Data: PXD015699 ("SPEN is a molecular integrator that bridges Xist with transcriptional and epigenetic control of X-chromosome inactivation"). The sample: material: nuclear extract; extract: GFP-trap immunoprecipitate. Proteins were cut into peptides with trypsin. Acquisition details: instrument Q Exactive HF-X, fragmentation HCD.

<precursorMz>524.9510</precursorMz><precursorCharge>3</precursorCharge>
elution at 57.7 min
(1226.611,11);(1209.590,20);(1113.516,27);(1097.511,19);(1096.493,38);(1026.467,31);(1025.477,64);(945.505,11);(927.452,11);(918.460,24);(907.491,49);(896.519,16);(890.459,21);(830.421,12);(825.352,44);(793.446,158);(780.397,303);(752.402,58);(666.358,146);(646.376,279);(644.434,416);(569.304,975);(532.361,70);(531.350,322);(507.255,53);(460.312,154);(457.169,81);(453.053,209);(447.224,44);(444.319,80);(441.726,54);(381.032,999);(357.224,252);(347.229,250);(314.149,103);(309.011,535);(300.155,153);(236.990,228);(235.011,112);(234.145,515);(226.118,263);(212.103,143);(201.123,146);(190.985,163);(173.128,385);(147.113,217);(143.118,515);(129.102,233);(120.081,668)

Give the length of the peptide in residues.
Its length is 14 residues.

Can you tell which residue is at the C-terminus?
K, lysine.

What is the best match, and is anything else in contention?
SLRPDPNFDALISK
Estimated probability: 99%
Alternatives: none close

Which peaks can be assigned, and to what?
{"immonium F": 120.081, "y1-H2O": 129.102, "y1": 147.113, "a2": 173.128, "b2": 201.123, "internal-PN": 212.103, "y2": 234.145, "internal-DAL": 300.155, "y3": 347.229, "b3": 357.224, "internal-FDAL": 447.224, "y4": 460.312, "y5": 531.350, "b5": 569.304, "y6": 646.376, "b6": 666.358, "a7": 752.402, "b7": 780.397, "y7": 793.446, "y8-NH3": 890.459, "y8": 907.491, "b9-NH3": 1025.477, "b11-NH3": 1209.590, "b11": 1226.611}

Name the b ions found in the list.
b2, b3, b5, b6, b7 and b11.